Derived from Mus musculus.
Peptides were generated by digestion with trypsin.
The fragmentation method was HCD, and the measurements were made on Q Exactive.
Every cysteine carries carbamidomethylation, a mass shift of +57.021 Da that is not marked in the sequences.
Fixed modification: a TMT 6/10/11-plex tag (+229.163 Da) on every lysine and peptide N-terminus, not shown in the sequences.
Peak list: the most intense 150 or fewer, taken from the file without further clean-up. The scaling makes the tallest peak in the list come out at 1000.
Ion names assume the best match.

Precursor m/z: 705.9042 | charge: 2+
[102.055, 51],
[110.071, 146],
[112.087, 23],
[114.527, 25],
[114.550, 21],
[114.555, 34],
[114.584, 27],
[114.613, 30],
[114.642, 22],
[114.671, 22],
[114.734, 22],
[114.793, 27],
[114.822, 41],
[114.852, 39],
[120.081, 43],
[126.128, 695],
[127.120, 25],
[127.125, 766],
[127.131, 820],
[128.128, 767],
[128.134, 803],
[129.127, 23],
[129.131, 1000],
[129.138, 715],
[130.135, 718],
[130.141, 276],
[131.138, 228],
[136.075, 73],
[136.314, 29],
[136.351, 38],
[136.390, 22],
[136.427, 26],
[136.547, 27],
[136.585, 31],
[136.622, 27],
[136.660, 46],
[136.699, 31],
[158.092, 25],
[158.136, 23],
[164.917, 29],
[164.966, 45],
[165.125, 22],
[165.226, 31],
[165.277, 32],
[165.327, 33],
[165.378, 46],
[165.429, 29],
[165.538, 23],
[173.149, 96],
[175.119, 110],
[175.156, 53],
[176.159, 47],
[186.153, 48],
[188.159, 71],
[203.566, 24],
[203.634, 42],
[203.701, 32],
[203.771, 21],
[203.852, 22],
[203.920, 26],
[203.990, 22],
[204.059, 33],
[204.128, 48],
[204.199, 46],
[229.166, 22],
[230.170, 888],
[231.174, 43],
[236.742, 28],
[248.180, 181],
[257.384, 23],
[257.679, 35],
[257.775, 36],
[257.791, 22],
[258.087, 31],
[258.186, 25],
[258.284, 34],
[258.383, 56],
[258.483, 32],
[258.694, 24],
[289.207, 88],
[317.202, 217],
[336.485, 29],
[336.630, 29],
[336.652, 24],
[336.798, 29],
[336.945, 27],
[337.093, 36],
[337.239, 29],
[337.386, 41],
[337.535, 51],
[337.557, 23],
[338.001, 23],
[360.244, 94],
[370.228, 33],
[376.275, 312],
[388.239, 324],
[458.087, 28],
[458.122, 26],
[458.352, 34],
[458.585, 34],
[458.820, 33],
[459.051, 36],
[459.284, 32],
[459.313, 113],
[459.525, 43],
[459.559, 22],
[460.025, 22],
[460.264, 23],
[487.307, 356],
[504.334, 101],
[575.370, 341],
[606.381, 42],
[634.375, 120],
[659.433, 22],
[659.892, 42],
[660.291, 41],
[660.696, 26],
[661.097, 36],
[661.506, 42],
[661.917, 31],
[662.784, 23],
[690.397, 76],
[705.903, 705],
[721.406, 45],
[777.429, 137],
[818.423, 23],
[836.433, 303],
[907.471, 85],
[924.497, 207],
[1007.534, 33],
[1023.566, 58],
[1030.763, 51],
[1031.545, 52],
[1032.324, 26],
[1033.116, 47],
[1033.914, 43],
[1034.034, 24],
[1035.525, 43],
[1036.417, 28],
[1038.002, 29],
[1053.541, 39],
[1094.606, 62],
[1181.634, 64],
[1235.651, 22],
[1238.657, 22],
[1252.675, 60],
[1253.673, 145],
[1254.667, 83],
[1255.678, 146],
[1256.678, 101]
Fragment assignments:
- 376.275: y1
- 504.334: y2
- 575.370: y3
- 690.397: y4
- 777.429: y5
- 924.497: y6
- 1023.566: y7
- 1094.606: y8
- 317.202: b1
- 388.239: b2
- 487.307: b3
- 634.375: b4
- 721.406: b5
- 836.433: b6
- 907.471: b7
- 1035.525: b8
- 370.228: b2-H2O
- 818.423: b6-H2O
- 289.207: a1
- 360.244: a2
- 459.313: a3
- 606.381: a4
- 1007.534: a8
- 705.903: prec 2+
- 120.081: F immonium
- 230.170: tag ion
- 126.128: reporter ion
- 127.120: reporter ion
- 127.125: reporter ion
- 127.131: reporter ion
- 128.128: reporter ion
- 128.134: reporter ion
- 129.127: reporter ion
- 129.131: reporter ion
- 129.138: reporter ion
- 130.135: reporter ion
- 130.141: reporter ion
- 131.138: reporter ion
- 231.174: tag ion isotope
Sequences that fit:
* SAVFSDAQK (confident, 99%)
Modifications: only the fixed ones
Molecular formula: C57[13C]8H105N13[15N]2O19
Precursor error: +1.3 ppm
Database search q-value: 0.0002
From protein: Chromosome alignment-maintaining phosphoprotein 1 (Champ1, Q8K327)
Protein positions: 556-564
Protein's organism: Mus musculus
Precursor neutral mass: 1409.794 Da